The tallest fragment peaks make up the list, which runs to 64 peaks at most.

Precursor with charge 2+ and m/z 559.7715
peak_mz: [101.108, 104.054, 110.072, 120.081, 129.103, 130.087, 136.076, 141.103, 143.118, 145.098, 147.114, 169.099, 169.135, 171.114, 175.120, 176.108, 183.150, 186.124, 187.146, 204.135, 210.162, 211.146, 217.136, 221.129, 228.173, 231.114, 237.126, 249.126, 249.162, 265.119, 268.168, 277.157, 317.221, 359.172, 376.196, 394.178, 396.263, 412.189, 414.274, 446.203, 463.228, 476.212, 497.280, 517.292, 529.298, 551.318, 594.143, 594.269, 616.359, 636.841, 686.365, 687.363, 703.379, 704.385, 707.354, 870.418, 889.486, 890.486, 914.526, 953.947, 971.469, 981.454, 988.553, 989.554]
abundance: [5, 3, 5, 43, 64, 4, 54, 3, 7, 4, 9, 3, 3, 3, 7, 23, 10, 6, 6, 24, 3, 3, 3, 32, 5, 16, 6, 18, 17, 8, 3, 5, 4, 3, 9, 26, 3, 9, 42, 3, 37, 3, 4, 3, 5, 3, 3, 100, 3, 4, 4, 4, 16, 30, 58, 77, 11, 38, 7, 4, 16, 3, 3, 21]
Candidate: FTYIMSGGSR (confidence 0.99)
PTMs: none
Chemical formula: C49H75N13O15S
Calculated mass: 1117.5226 Da
Precursor mass error: +5.2 ppm
From protein: Penicillin-binding protein activator LpoB (C3Y92_18440, A0A4P6HUF1)
Precursor neutral mass: 1117.528 Da
Residues whose order the peaks leave open: G7-S9
Assigned peaks: 104.05 M immonium, 120.08 F immonium, 136.08 Y immonium, 175.12 y1, 221.13 a2, 231.11 b2-H2O, 237.13 internal-TY-CO, 249.13 b2, 249.16 internal-YI-CO, 265.12 internal-TY, 277.16 internal-YI, 359.17 y4-NH3, 376.20 y4, 394.18 b3-H2O, 412.19 b3, 446.20 y5-NH3, 463.23 y5, 594.27 y6, 707.35 y7, 870.42 y8, 971.47 y9

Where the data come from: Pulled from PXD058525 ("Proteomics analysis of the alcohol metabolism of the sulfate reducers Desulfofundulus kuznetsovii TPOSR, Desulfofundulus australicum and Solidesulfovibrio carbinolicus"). Recorded for this sample: material: cells; genotype: wild type; treatment: electron donor: methanol; dose: 20 mM; medium: sulfate basal medium with cobalt and vitamin B12; time: mid-exponential phase. Digest: trypsin. Acquisition details: instrument Orbitrap Exploris 480, fragmentation HCD.